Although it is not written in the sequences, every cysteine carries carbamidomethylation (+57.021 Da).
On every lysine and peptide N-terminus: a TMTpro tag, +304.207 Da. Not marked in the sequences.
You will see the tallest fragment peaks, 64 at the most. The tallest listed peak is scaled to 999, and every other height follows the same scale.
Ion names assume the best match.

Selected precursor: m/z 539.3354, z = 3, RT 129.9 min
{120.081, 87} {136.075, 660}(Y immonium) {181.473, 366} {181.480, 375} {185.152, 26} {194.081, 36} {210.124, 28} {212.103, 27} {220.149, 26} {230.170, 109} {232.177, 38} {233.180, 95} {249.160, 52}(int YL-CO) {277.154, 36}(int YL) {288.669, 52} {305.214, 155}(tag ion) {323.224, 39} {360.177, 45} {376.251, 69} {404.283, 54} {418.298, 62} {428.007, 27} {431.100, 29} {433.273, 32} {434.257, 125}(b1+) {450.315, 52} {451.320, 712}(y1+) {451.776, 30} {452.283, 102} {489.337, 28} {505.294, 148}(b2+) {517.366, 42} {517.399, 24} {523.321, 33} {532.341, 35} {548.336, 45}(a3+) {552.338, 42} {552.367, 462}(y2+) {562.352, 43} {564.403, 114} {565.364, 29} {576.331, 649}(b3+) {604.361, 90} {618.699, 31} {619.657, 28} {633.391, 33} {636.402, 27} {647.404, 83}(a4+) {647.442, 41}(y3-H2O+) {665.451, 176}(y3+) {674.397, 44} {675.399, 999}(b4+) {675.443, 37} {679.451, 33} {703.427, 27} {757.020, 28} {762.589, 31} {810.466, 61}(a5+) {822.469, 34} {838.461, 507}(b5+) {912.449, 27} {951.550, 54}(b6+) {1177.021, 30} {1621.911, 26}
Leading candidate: EAAVYLLTK (99%)
Molecular formula: C63[13C]14H128N12[15N]4O20
Calculated mass: 1614.9842 Da
Share of listed intensity explained: 65%
Bond coverage: 8 of 8
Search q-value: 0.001
Observed mass: 1614.984 Da
Order not shown by the fragments: none

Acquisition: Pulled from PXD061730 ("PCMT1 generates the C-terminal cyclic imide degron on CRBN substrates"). Species in the dataset: Homo sapiens and Mus musculus. Sample conditions: run type: fraction series; material: hippocampus; tmt channels: wild type and Crbn knockout mice (4 each); fraction: 4. Digested with trypsin. Spectra were recorded on Orbitrap Eclipse using HCD fragmentation.